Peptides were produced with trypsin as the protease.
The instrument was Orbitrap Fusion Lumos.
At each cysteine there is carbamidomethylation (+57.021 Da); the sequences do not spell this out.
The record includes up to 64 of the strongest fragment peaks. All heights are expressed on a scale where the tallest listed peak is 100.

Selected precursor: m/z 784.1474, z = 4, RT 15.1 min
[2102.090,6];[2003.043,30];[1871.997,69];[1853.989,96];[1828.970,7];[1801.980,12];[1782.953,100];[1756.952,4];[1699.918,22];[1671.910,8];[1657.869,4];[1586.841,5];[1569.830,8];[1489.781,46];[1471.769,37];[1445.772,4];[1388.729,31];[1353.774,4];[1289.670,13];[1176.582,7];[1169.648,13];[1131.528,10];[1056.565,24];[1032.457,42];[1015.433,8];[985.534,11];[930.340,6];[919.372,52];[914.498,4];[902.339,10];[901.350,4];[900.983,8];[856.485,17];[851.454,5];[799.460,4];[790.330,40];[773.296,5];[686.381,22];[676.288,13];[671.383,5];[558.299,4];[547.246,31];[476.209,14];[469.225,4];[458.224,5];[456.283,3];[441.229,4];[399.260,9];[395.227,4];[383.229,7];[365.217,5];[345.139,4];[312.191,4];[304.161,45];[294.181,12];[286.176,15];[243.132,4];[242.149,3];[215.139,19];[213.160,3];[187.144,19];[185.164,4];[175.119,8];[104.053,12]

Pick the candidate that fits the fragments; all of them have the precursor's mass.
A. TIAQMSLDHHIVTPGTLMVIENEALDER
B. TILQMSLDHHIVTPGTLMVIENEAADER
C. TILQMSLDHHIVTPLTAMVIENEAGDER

Answer: C
The b and y ions that match come to 4 for A, 9 for B and 20 for C.

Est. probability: 0.99
Marked peaks: 104.053: immonium M, 175.119: y1, 185.164: internal IV-CO, 187.144: a2, 213.160: internal IV, 215.139: b2, 242.149: internal LQ, 243.132: internal IE, 286.176: internal LTA, 294.181: internal TPL-H2O, 304.161: y2, 312.191: internal TPL, 383.229: internal PLTA, 456.283: b4, 476.209: y4, 547.246: y5, 676.288: y6, 790.330: y7, 900.983: b16^2+, 902.339: y8-NH3, 919.372: y8, 1015.433: y9-NH3, 1032.457: y9, 1131.528: y10, 1176.582: b10, 1289.670: b11, 1388.729: b12, 1471.769: b13-H2O, 1489.781: b13, 1586.841: b14, 1699.918: b15, 1782.953: b16-H2O, 1853.989: b17-H2O, 1871.997: b17, 2003.043: b18